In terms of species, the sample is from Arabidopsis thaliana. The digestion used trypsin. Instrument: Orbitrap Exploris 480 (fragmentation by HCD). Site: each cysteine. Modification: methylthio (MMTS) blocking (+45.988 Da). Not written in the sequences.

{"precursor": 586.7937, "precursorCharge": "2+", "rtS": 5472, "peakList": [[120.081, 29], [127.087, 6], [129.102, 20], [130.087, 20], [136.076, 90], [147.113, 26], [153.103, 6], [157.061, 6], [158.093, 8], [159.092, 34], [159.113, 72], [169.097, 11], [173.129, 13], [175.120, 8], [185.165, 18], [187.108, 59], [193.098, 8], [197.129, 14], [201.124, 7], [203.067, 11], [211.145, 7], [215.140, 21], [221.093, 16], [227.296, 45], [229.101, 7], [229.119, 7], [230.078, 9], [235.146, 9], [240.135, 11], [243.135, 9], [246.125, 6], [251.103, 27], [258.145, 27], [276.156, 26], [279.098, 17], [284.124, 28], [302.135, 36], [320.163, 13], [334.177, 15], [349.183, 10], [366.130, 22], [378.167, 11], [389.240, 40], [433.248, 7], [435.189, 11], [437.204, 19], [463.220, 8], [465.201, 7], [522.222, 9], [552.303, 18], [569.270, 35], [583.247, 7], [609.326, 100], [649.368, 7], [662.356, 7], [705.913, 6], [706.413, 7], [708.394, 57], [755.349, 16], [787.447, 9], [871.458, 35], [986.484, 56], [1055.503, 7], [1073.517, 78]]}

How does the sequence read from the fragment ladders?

For the precursor at m/z 586.7937 in charge state 2+, the neutral mass is 1171.573 Da.

y-ion ladder, read starting at the C-terminus, from H2O plus a proton (19.018):
y1 147.113: +128.095 = K
y2 276.156: +129.043 = E
y3 389.240: +113.084 = L/I
y4 552.303: +163.063 = Y
y5 609.326: +57.023 = G
y6 708.394: +99.068 = V
y7 871.458: +163.064 = Y
y8 986.484: +115.026 = D
y9 1073.517: +87.033 = S
What remains between the final y ion and the whole peptide (MH+)? 99.06 = V

Stepping through the b ions from the N-terminus, beginning from a proton (1.007):
b2 187.108: +186.101 = perhaps S + V (order unknown)
b3 302.135: +115.027 = D
b4 465.201: +163.066 = Y

The spectrum matches VSDYVGYLEK, whose calculated mass is 1171.576 Da. The steps do not tell L from I, so the letters chosen there are not shown by the ladders.

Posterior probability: 99%
Annotated peaks: y1-H2O 129.10, y1-NH3 130.09, immonium Y 136.08, y1 147.11, a2 159.11, b2-H2O 169.10, b2 187.11, int(GY-CO) 193.10, int(SD) 203.07, int(LE-CO) 215.14, int(GY) 221.09, int(LE) 243.14, int(DY-CO) 251.10, y2-H2O 258.15, y2 276.16, int(DY) 279.10, b3-H2O 284.12, b3 302.14, int(YVG) 320.16, int(GYL) 334.18, int(SDY) 366.13, int(DYV) 378.17, y3 389.24, int(VGYL) 433.25, int(DYVG) 435.19, a4 437.20, int(GYLE) 463.22, b4 465.20, y4 552.30, y5 609.33, y6 708.39, y7 871.46, y8 986.48, y9-H2O 1055.50, y9 1073.52